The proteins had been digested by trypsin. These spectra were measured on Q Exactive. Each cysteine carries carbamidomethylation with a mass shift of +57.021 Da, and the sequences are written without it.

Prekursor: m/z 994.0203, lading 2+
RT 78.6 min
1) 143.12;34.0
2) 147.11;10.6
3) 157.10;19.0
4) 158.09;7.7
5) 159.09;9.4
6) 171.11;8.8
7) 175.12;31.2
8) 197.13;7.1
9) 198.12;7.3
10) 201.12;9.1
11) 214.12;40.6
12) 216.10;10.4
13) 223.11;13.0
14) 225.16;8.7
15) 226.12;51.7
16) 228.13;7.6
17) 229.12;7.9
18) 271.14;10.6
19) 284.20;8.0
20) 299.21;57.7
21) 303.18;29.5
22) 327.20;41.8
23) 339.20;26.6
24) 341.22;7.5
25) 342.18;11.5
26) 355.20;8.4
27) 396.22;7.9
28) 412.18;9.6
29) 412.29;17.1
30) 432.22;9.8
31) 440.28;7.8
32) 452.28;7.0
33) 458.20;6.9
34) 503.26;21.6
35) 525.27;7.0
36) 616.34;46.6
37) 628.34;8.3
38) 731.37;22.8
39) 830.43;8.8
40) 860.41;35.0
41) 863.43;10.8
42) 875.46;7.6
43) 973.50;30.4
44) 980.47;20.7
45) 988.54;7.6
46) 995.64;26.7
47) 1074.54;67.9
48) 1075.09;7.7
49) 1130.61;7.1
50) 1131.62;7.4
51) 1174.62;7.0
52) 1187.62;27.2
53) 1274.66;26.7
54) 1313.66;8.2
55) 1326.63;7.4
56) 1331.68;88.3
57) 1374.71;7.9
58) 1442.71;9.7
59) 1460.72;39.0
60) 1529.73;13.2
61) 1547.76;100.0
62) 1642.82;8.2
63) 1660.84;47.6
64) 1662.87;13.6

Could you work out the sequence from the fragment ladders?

Precursor neutral mass is 1986.026 Da (m/z 994.0203, charge state 2+).

The y ions, taken from the C-terminus, build up from water plus a proton (19.018):
y1 175.12: +156.10 = R
y2 303.18: +128.06 = Q
y3 432.22: +129.04 = E
y4 503.26: +71.04 = A
y5 616.34: +113.08 = L/I
y6 731.37: +115.03 = D
y7 860.41: +129.04 = E
y8 973.50: +113.09 = L/I
y9 1074.54: +101.04 = T
y10 1187.62: +113.08 = L/I
y11 1274.66: +87.04 = S
y12 1331.68: +57.02 = G
y13 1460.72: +129.04 = E
y14 1547.76: +87.04 = S
y15 1660.84: +113.08 = L/I
Remainder from the last y ion to MH+: 326.19 = a gap, left open

The b ladder begins at 1.007 (a proton) and is read from the N-terminus:
b? 157.10: +156.09 = tentatively R, or G + V, order unknown
b? 214.12: +57.02 = G
b? 327.20: +113.08 = L/I
b? 440.28: +113.08 = L/I

So far the sequence reads (156.09 Da)GLLSEGSLTLEDLAEQR, with masses in place of the unread parts. L = Leu or Ile.

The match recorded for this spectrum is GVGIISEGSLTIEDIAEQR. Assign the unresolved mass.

The gap of 156.09 is GV, calculated 156.090.
The whole peptide comes to 1986.027 Da, against 1986.026 measured.

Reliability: almost certain
Ion assignments: 175.12 y1; 303.18 y2; 432.22 y3; 503.26 y4; 616.34 y5; 731.37 y6; 860.41 y7; 973.50 y8; 1074.54 y9; 1187.62 y10; 1274.66 y11; 1331.68 y12; 1460.72 y13; 1547.76 y14; 1660.84 y15; 157.10 b2; 214.12 b3; 327.20 b4; 440.28 b5; 158.09 y1-NH3; 1313.66 y12-H2O; 1442.71 y13-H2O; 1529.73 y14-H2O; 1642.82 y15-H2O; 299.21 a4; 412.29 a5; 143.12 internal-GI-CO; 171.11 internal-GI; 201.12 internal-IS; 229.12 internal-DI; 284.20 internal-GII